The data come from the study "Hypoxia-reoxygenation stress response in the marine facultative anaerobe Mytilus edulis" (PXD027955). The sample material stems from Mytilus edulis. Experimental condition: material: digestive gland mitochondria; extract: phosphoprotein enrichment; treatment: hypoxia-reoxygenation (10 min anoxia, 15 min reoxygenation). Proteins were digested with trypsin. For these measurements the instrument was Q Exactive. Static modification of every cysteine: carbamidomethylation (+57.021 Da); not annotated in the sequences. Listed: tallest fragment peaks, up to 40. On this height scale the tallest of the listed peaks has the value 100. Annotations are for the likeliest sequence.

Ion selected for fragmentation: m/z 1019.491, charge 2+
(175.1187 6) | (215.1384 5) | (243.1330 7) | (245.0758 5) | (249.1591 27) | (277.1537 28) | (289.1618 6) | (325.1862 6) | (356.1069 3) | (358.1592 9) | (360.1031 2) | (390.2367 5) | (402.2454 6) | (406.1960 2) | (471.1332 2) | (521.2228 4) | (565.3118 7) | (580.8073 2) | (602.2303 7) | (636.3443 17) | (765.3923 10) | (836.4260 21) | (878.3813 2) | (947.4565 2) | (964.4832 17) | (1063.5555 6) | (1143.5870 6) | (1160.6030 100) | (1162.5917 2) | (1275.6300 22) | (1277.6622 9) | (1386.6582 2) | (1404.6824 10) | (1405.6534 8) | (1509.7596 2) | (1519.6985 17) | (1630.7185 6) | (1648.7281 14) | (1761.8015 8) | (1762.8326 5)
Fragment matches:
y(1) +R: 175.1187
y(2) +N: 289.1618
y(3) +I: 402.2454
y(4) +Y: 565.3118
y(5) +A: 636.3443
y(6) +E: 765.3923
y(7) +A: 836.4260
y(8) +Q: 964.4832
y(9) +V: 1063.5555
y(10) +P: 1160.6030
y(10)(2+): 580.8073
y(11) +D: 1275.6300
y(12) +E: 1404.6824
y(13) +D: 1519.6985
y(14) +E: 1648.7281
b(2) +LY: 277.1537
b(3) +L: 390.2367
b(7): 878.3813
y(8)-NH3: 947.4565
y(10)-NH3: 1143.5870
y(12)-H2O: 1386.6582
y(14)-H2O: 1630.7185
a(2): 249.1591
internal LE-CO: 215.1384
internal LE: 243.1330
internal ED: 245.0758
internal PVQ: 325.1862
internal LED: 358.1592
internal DED: 360.1031
internal YLE: 406.1960
internal YLED: 521.2228
Best hit: LYLEDEDPVQAEAYINR (confidence 99%)
PTMs: none
Calculated mass: 2036.9691 Da
Bonds covered: 15 of 16
Taxon: Mytilus edulis
Residues whose order the peaks leave open: L1-Y2